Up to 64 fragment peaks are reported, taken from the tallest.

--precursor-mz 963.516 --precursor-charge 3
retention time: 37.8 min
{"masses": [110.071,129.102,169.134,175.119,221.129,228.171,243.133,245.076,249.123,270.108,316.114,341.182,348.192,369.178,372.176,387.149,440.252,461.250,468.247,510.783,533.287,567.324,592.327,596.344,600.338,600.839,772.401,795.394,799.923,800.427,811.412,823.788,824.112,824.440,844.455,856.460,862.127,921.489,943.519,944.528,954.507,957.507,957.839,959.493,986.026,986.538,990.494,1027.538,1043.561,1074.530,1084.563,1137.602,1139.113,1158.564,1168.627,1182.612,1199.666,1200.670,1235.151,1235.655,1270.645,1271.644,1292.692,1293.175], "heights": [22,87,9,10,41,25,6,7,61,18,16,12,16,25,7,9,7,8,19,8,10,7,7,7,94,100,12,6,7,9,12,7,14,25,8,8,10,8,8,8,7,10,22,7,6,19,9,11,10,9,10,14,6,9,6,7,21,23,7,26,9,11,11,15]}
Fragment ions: 110.071 [imm(H)], 129.102 [y1-18], 461.250 [b8^2+], 510.783 [b9^2+], 567.324 [b10^2+], 811.412 [b14^2+], 921.489 [b8], 957.507 [parent-18^3+], 957.839 [parent-17^3+], 959.493 [b17-18^2+]
Peptide: SRLEQLGHVLTEEEVNTVFERFKK
Estimated probability: 60%
Alternatives: something else (prob. 40%)

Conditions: This one is from Akkermansia muciniphila ATCC BAA-835. Conditions of this sample: strain: MucT (ATCC BAA-835); material: cells; medium: basal medium; treatment: vehicle control; time: 21 h. The sample was digested using trypsin. Measured on Orbitrap Exploris 480 (HCD).